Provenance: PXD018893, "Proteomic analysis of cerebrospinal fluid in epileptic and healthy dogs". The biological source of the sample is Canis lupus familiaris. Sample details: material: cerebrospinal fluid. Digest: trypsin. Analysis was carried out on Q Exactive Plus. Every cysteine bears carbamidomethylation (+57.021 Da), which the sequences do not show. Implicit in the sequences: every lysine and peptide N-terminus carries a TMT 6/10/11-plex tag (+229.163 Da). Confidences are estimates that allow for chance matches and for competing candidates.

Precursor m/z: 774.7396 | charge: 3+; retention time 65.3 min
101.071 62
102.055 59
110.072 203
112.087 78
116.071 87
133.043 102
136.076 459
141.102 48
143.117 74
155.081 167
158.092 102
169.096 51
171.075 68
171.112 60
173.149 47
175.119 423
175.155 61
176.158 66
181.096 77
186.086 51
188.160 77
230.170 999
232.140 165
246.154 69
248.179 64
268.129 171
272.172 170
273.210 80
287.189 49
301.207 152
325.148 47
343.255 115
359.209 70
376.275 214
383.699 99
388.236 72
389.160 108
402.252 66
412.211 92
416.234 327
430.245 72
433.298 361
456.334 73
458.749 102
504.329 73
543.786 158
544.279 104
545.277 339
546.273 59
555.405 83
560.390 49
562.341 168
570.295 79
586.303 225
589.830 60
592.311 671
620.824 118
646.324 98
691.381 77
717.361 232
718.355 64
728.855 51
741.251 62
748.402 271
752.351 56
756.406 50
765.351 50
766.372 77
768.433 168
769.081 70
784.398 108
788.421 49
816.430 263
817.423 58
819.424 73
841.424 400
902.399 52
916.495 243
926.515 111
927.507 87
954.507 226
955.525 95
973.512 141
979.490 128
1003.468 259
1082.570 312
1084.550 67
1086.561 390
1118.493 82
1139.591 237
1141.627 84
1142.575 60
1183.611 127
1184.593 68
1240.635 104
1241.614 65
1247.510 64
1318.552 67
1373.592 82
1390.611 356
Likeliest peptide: GEP[Oxidation]GPTGIQGPP[Oxidation]GPAGEEGK
Confidence: 75%
Observed mass: 2321.197 Da
Ions assigned: {"101.071": "imm. Q", "102.055": "imm. E", "230.170": "whole tag", "268.129": "int P[Oxidation]GP", "287.189": "b1", "325.148": "int GPP[Oxidation]G", "376.275": "y1", "388.236": "a2", "416.234": "b2", "433.298": "y2", "458.749": "y7^2", "543.786": "y9^2", "562.341": "y3", "586.303": "b4", "592.311": "y10^2", "620.824": "y11^2", "691.381": "y4", "748.402": "y5", "756.406": "a6", "784.398": "b6", "841.424": "b7", "916.495": "y7", "926.515": "a8", "954.507": "b8", "973.512": "y8", "1082.570": "b9", "1086.561": "y9", "1139.591": "b10", "1183.611": "y10", "1240.635": "y11"}